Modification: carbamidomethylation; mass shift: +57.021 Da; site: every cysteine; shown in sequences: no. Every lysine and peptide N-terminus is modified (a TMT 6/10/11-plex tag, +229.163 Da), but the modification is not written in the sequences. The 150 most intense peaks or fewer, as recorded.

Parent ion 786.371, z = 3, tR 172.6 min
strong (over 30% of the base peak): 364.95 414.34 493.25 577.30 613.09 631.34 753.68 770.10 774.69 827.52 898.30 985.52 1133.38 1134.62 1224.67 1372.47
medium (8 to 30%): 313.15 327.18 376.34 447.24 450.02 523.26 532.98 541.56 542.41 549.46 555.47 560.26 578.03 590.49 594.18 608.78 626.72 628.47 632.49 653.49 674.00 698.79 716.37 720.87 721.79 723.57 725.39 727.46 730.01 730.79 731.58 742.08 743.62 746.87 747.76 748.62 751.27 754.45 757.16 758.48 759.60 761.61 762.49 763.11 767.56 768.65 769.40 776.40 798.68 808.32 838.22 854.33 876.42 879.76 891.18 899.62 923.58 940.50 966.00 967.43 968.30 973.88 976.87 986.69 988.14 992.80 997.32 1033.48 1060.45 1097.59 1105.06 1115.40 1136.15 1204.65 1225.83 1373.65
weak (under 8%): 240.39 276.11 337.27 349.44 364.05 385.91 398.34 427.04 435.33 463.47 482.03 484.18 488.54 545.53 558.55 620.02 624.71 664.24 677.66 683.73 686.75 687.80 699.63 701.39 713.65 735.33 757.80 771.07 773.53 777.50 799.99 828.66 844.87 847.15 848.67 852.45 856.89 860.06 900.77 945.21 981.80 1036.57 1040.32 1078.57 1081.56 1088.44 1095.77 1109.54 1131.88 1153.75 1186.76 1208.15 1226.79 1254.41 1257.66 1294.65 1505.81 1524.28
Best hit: ASTAAPVASPAAPS(ph)PGSSGGGGFF, leaning; alternatively ASTAAPVASPAAPSPGS(ph)SGGGGFF, doubtful; alternatively ASTAAPVASPAAPSPGSS(ph)GGGGFF, doubtful
The doubt is over which residue is modified.
Protein match: Synapsin-1 (Syn1, O88935)
Protein positions: 54-77
Neutral mass: 2356.091 Da
Assignments (best match): y2 = 313.15; y5 = 484.18; y12 = 1133.38; y15 = 1372.47; b4 = 560.26; b5 = 631.34; b7 = 827.52; b7++ = 414.34; b9 = 985.52; b9++ = 493.25; b11 = 1153.75; b12 = 1224.67; b12++ = 613.09; b20++ = 966.00; b18-H3PO4++ = 860.06; b22-H3PO4++ = 973.88; parent-H3PO4+++ = 753.68; b5 13C = 632.49; b7 13C = 828.66; b9 13C = 986.69; b12 13C = 1225.83; y15 13C = 1373.65

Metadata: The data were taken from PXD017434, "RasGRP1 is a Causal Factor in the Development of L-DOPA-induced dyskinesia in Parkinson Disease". Biological source: Mus musculus. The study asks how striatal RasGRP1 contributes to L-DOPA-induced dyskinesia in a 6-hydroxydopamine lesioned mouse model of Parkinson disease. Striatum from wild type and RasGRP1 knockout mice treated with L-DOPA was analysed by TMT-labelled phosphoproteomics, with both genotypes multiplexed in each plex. Recorded for this sample: material: striatum; treatment: L-DOPA; extract: phosphopeptide enrichment (Fe-NTA). Protease: trypsin. The instrument in this experiment was Orbitrap Fusion; ions were fragmented by CID. Fragment m/z values are accurate only to about 0.5.